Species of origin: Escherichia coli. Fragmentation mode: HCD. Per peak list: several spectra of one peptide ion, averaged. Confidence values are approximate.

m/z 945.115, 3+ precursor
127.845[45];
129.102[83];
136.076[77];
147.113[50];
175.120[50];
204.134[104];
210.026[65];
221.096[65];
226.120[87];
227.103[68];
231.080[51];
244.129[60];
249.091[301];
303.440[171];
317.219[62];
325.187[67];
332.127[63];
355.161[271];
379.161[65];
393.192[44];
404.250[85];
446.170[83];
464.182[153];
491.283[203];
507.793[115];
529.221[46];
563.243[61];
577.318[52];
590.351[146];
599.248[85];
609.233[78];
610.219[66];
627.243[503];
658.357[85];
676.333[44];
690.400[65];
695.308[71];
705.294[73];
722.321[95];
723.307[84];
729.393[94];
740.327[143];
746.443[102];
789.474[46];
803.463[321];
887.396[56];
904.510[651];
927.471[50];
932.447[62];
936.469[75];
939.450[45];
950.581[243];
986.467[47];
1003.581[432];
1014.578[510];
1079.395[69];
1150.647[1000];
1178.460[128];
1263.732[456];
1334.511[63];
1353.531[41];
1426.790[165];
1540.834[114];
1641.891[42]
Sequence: EC[+57.0215]SHYC[+57.0215]ELVSSPEQIPQVLAIAM[+15.9949]R (prob. 90%)
Organism: Escherichia coli
Annotated peaks: {"y9": 1014.578, "y9-CH4SO": 950.581, "b9": 1178.460, "y9(2+)": 507.793, "immonium Y": 136.076, "b8": 1079.395, "y6": 690.400, "b11-H2O": 1334.511, "y5": 577.318, "y1": 175.120, "y7": 789.474, "precursor-NH3(3+)": 939.450, "y3": 393.192}